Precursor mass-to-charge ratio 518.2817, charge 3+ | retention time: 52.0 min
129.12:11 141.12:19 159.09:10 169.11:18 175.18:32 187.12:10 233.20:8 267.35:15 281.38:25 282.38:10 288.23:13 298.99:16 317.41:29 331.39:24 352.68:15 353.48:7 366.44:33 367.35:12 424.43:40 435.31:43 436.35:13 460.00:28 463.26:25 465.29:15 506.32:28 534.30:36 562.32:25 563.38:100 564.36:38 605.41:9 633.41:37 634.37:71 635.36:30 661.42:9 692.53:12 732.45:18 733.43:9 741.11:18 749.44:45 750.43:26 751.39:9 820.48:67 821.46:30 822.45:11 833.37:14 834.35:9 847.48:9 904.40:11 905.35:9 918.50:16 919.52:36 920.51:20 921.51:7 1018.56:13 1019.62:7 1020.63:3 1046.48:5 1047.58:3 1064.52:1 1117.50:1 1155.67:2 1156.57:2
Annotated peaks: y5 at 563.38, y6 at 634.37, y8 at 820.48, y7 at 749.44, y3 at 435.31, y5 13C at 564.36, b6 at 633.41, b5 at 534.30, y9 at 919.52, y7-18(2+) or b7(2+) at 366.44, y1 at 175.18, y8 13C at 821.46, y6 13C at 635.36, b6(2+) at 317.41, b9(2+) at 460.00, y4 at 506.32, y7 13C at 750.43, y9 13C at 920.51, a2 at 141.12, y14(2+) at 741.11, b2 at 169.11, b7 at 732.45, b9 at 918.50, y3 13C at 436.35, y10 at 1018.56, y2 at 288.23, y13(2+) at 692.53, a6 at 605.41, b7 13C at 733.43, y10 13C at 1019.62, b11 at 1046.48, b11 13C at 1047.58, y11 at 1155.67, y11 13C at 1156.57, b12 at 1117.50
Proposed sequence: APVEHVVADAGAFLR isolated at M+1 (prob. 90%); or TVSFQAKESMIRR (prob. 5%)
Different peptides fit this precursor.
Modifications: none | Calculated mass: 1550.8205 Da | Bonds covered: 13 of 14

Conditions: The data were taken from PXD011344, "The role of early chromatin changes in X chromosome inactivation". Source organism: Mus musculus. The study examines the order of chromatin and transcription changes during X chromosome loss of activity, induced by doxycycline-driven Xist expression in female mouse embryonic stem cells. To find HDAC3 interaction partners, anti-FLAG immunoprecipitations from endogenously 3xFLAG-tagged HDAC3 cells were compared with untagged parental cells by label-free mass spectrometry, in five replicates each. Sample details: strain: TX1072 female embryonic stem cell line or derived clone; material: embryonic stem cell nuclear extract; extract: anti-FLAG immunoprecipitation, on-bead digest. Enzyme used for proteolysis: trypsin. MS/MS on Orbitrap Fusion, fragmentation by HCD. Fragment masses are of low resolution, good to about 0.5 m/z.